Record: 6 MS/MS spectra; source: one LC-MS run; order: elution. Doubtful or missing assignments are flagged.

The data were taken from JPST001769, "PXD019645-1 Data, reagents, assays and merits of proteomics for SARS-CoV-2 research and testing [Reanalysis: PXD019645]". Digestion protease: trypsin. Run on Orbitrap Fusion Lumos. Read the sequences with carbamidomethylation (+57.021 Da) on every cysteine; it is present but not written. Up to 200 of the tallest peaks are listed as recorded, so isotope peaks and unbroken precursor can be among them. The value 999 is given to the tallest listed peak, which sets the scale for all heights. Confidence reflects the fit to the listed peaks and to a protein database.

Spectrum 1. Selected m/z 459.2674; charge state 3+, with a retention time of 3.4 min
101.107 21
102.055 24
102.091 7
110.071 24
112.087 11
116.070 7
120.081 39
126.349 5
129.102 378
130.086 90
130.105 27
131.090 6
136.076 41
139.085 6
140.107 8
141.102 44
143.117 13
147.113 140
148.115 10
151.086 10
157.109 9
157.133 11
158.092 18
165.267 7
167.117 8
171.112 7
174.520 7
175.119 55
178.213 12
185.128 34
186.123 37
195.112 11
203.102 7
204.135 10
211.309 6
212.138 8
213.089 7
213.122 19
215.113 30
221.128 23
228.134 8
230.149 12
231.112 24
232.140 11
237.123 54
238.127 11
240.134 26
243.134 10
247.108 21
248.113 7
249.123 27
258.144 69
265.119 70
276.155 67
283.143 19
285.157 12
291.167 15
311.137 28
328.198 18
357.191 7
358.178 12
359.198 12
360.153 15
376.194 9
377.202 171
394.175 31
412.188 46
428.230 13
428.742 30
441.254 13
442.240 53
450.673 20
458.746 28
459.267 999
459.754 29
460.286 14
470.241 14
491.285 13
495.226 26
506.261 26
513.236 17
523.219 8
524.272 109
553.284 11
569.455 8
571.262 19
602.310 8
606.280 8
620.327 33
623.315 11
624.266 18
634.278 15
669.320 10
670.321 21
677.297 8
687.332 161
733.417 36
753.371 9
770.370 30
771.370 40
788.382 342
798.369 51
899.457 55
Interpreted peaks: none made
Top candidate: not identified

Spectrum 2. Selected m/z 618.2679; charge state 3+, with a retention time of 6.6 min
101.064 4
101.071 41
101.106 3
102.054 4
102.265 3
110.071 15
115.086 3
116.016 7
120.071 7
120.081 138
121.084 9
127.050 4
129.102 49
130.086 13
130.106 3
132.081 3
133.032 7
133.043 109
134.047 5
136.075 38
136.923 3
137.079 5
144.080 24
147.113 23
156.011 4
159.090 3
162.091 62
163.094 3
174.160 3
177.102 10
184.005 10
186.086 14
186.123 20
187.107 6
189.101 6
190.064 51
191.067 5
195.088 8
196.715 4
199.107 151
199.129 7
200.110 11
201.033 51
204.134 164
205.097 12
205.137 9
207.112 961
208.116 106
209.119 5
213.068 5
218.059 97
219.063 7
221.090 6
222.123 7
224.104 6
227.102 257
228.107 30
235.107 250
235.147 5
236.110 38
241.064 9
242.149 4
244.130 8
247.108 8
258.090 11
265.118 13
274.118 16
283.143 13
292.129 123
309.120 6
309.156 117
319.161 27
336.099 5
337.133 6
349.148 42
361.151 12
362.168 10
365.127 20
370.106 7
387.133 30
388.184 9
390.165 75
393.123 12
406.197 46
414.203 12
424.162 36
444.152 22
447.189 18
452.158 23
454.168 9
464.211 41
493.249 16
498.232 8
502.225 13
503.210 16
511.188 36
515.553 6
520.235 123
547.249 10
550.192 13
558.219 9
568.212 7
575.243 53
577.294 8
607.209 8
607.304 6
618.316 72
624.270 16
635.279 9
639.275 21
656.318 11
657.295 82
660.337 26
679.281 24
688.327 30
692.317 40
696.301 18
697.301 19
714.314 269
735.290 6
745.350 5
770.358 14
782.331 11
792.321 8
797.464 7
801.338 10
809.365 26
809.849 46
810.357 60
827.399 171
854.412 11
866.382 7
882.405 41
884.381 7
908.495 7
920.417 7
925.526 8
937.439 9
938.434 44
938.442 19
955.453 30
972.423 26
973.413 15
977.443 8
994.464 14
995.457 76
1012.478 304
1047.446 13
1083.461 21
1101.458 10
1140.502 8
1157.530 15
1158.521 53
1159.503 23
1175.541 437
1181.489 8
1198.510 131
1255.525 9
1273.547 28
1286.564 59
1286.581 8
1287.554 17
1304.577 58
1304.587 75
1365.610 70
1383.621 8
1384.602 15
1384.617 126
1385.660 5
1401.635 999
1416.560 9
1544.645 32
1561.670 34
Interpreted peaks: none made
Top candidate: unknown

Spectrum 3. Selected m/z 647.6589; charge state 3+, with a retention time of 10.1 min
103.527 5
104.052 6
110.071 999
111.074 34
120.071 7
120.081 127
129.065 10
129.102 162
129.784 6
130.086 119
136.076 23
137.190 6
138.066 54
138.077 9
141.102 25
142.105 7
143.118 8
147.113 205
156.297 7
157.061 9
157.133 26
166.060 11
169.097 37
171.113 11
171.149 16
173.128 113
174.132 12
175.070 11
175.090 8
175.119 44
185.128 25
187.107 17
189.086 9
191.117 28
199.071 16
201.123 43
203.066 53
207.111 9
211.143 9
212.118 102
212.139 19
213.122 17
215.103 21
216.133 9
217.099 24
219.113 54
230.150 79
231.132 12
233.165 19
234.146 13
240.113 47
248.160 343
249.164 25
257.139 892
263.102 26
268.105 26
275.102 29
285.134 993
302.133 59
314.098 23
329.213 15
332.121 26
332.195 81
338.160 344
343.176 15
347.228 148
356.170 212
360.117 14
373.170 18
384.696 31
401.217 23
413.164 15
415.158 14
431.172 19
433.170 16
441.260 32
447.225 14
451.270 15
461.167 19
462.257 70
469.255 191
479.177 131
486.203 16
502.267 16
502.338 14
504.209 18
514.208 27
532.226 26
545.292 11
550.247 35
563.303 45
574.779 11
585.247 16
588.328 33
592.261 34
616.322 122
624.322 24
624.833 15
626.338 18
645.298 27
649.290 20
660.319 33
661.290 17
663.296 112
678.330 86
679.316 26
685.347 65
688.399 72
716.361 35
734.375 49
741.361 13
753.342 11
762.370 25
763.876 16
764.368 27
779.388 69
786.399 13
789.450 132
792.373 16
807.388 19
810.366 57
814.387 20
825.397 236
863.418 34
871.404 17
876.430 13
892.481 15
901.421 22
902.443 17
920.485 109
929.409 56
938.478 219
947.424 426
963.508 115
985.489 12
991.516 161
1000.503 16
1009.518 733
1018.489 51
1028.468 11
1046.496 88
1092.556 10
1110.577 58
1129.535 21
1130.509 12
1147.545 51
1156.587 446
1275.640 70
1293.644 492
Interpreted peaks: none made
Top candidate: no peptide assigned

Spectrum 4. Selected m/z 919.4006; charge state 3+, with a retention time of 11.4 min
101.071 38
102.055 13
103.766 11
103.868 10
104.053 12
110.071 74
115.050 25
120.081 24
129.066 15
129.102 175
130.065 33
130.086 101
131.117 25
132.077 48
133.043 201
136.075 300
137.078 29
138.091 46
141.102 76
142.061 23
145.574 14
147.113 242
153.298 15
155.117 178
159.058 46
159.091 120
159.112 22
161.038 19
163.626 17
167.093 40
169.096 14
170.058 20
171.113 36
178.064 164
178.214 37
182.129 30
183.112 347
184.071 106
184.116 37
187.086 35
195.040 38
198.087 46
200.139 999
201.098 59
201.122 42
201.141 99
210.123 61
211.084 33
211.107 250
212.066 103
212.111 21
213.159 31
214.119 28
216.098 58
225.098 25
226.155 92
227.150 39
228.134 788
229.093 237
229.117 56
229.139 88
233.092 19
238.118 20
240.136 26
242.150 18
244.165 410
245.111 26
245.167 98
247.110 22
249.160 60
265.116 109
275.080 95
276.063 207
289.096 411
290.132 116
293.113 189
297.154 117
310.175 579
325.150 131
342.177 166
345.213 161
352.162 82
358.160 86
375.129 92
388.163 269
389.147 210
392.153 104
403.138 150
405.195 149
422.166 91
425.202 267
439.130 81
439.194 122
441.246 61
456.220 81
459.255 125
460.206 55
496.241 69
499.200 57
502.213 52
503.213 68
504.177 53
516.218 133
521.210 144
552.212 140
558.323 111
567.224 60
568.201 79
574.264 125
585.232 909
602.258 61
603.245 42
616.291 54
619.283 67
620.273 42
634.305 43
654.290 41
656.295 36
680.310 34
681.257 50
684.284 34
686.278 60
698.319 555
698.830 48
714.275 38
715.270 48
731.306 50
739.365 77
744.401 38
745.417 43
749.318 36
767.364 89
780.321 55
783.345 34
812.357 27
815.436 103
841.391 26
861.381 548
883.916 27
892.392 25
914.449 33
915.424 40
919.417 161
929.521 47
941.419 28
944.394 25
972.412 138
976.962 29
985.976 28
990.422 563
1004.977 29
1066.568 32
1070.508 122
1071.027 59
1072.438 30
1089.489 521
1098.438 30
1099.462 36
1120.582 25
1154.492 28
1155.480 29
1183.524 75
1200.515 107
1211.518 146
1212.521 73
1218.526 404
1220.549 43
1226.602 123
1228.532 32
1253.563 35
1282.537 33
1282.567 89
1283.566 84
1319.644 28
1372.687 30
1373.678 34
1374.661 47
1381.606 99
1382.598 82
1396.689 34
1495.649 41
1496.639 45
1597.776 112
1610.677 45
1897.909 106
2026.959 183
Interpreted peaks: none made
Top candidate: not identified

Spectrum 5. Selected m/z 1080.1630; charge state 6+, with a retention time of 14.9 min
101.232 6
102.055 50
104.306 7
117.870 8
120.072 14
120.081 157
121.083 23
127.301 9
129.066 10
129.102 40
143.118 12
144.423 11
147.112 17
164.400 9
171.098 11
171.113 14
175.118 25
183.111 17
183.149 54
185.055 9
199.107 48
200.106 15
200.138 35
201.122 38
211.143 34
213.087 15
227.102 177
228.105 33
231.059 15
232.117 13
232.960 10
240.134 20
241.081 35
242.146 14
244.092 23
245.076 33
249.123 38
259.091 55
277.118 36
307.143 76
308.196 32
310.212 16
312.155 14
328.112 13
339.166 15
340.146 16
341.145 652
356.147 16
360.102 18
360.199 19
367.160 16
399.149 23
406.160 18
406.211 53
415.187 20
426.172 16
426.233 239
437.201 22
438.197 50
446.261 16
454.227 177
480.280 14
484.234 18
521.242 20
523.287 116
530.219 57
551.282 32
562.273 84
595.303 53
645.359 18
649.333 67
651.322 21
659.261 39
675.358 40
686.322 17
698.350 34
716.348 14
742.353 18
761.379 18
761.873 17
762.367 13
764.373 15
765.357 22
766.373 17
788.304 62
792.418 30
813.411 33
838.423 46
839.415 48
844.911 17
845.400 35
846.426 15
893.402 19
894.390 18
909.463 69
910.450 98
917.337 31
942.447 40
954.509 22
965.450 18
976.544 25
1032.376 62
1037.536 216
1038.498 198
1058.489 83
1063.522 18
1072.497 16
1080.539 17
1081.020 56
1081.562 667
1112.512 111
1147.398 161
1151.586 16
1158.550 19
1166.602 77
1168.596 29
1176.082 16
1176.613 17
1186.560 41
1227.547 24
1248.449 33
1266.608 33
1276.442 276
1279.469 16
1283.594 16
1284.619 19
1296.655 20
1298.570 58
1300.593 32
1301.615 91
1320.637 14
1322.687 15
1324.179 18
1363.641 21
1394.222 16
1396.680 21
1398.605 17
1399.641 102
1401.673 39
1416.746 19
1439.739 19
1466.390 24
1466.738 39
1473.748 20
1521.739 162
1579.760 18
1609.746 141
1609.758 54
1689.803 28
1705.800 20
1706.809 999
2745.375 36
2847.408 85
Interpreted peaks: none made
Top candidate: unidentified

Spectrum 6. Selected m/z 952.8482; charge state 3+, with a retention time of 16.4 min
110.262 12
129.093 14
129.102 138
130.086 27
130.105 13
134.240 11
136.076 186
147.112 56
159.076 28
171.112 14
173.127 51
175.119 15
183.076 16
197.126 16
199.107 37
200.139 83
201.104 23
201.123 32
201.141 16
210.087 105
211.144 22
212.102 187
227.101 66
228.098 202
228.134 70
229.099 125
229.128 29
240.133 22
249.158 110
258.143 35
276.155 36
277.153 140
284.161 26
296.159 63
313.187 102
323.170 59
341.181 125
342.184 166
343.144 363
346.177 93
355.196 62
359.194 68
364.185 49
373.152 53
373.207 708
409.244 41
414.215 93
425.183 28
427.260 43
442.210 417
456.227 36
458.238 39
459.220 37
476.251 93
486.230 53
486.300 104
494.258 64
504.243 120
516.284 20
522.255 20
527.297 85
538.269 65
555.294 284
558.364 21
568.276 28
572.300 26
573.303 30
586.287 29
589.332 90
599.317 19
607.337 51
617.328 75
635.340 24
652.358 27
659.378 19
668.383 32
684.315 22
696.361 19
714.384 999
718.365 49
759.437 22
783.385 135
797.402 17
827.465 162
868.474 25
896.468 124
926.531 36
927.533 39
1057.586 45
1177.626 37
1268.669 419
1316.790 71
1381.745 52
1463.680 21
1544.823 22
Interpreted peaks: none made
Top candidate: not identified